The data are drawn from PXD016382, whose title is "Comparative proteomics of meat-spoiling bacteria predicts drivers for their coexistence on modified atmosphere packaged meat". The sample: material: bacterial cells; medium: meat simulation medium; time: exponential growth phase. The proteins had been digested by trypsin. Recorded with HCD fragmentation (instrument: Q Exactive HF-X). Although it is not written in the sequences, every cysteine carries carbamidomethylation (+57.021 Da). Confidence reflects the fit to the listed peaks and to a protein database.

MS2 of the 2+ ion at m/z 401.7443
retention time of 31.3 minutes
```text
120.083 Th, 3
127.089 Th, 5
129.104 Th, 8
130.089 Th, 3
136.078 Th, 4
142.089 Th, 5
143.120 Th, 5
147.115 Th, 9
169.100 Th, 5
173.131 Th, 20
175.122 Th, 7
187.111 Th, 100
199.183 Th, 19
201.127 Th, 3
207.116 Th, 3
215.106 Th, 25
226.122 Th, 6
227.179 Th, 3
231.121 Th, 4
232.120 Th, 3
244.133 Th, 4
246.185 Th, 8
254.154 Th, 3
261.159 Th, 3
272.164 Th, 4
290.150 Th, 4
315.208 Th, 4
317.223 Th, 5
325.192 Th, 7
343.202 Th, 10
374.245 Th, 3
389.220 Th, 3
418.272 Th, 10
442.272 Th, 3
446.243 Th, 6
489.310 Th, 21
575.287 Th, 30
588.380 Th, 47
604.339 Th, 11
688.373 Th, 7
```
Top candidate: DVVATAVK (0.99)
Mass error: +18.0 ppm; Protein match: 6-phosphogluconate dehydrogenase, decarboxylating (gndA, A0A1D2LDY5); Residues: 408-415; Species: Brochothrix thermosphacta; Measured neutral mass: 801.474 Da; Residues whose order the peaks leave open: D1-V2
Peaks accounted for:
```text
120.083 Th, 3 (n/a)
127.089 Th, 5 (n/a)
129.104 Th, 8 (y1-H2O)
130.089 Th, 3 (y1-NH3)
136.078 Th, 4 (n/a)
142.089 Th, 5 (n/a)
143.120 Th, 5 (n/a)
147.115 Th, 9 (y1)
169.100 Th, 5 (n/a)
173.131 Th, 20 (n/a)
175.122 Th, 7 (n/a)
187.111 Th, 100 (a2)
199.183 Th, 19 (n/a)
201.127 Th, 3 (y4-NH3++)
207.116 Th, 3 (n/a)
215.106 Th, 25 (b2)
226.122 Th, 6 (internal ATA-H2O)
227.179 Th, 3 (n/a)
231.121 Th, 4 (n/a)
232.120 Th, 3 (n/a)
244.133 Th, 4 (internal ATA)
246.185 Th, 8 (y2)
254.154 Th, 3 (internal VAT-H2O)
261.159 Th, 3 (n/a)
272.164 Th, 4 (internal VAT)
290.150 Th, 4 (n/a)
315.208 Th, 4 (n/a)
317.223 Th, 5 (y3)
325.192 Th, 7 (n/a)
343.202 Th, 10 (internal VATA)
374.245 Th, 3 (n/a)
389.220 Th, 3 (n/a)
418.272 Th, 10 (y4)
442.272 Th, 3 (n/a)
446.243 Th, 6 (n/a)
489.310 Th, 21 (y5)
575.287 Th, 30 (n/a)
588.380 Th, 47 (y6)
604.339 Th, 11 (n/a)
688.373 Th, 7 (n/a)
```